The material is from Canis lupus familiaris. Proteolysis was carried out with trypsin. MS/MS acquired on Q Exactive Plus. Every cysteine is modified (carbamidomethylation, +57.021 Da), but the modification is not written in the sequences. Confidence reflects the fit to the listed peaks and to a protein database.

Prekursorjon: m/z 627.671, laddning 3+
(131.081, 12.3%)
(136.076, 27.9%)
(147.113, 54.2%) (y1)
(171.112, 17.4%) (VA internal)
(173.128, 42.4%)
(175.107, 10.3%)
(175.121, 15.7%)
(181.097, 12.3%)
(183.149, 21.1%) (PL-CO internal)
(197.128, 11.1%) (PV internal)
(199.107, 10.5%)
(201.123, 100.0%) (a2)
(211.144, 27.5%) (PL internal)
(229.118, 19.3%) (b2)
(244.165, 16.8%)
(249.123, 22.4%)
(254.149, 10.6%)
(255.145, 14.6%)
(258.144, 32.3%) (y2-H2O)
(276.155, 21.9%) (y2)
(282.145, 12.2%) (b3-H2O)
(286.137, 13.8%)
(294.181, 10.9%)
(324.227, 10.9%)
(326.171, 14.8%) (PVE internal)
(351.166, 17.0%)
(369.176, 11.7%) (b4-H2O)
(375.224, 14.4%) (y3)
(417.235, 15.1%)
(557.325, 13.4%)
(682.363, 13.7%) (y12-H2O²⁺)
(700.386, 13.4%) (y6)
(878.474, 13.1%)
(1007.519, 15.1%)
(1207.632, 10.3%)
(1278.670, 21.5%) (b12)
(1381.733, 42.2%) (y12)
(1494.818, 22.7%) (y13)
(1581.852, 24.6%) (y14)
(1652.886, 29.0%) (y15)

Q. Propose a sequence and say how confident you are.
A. {"EVASLEGERPLPVEVEK": "99%"}

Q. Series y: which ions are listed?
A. y1, y2, y3, y6, y12, y13, y14 and y15.